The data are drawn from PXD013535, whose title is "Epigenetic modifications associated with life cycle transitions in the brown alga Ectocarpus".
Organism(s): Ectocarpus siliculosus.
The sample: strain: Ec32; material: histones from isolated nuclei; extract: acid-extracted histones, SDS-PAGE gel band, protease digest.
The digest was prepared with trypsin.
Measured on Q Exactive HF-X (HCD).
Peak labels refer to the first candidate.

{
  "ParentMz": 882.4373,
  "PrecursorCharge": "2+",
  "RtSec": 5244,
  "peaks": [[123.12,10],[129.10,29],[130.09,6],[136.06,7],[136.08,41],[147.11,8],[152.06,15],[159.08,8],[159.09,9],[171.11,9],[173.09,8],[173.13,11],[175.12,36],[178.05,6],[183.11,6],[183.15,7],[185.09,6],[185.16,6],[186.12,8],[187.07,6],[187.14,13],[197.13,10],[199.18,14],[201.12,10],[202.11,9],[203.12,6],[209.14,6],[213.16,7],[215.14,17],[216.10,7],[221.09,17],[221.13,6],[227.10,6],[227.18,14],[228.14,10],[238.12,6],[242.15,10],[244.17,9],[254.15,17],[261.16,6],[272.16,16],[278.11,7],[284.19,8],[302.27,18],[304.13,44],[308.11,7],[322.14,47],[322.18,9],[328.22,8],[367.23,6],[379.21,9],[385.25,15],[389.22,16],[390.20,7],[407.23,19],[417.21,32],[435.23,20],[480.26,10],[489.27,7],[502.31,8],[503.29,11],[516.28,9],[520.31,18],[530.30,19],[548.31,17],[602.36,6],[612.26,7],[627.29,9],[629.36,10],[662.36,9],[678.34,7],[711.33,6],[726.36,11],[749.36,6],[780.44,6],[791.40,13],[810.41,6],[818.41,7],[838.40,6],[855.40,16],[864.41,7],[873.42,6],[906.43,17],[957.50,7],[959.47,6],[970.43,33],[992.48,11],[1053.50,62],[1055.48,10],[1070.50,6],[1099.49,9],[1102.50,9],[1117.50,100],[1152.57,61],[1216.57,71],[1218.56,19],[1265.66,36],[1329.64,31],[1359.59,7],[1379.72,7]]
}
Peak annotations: 175.12 [y1] | 322.18 [y2] | 379.21 [y3] | 480.26 [y4] | 627.29 [y5] | 726.36 [y6] | 855.40 [y7] | 970.43 [y8] | 1117.50 [y9] | 1216.57 [y10] | 1329.64 [y11] | 221.09 [b2] | 322.14 [b3] | 435.23 [b4] | 548.31 [b5] | 662.36 [y6-CH4SO] | 791.40 [y7-CH4SO] | 906.43 [y8-CH4SO] | 1053.50 [y9-CH4SO] | 1099.49 [y9-H2O] | 1152.57 [y10-CH4SO] | 1265.66 [y11-CH4SO] | 304.13 [b3-H2O] | 417.21 [b4-H2O] | 530.30 [b5-H2O] | 629.36 [b6-H2O] | 407.23 [a4] | 520.31 [a5] | 873.42 [precursor-H2O²⁺] | 159.08 [int. GT] | 185.16 [int. LV-CO] | 187.14 [int. TL-CO] | 197.13 [int. TL-H2O] | 199.18 [int. LL-CO] | 213.16 [int. LV] | 215.14 [int. TL] | 227.18 [int. LL] | 254.15 [int. GTL-H2O] | 272.16 [int. GTL] | 328.22 [int. TLL] | 385.25 [int. GTLL] | 136.08 [imm(Y)]
ID: YGTLLVFDEVM[Oxidation]TGFR [0.99]
Monoisotopic mass: 1762.8600 Da; Error: +0.0 ppm; Intensity explained: 67%; Bond coverage: 13 of 14; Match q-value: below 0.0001; Neutral mass: 1762.860 Da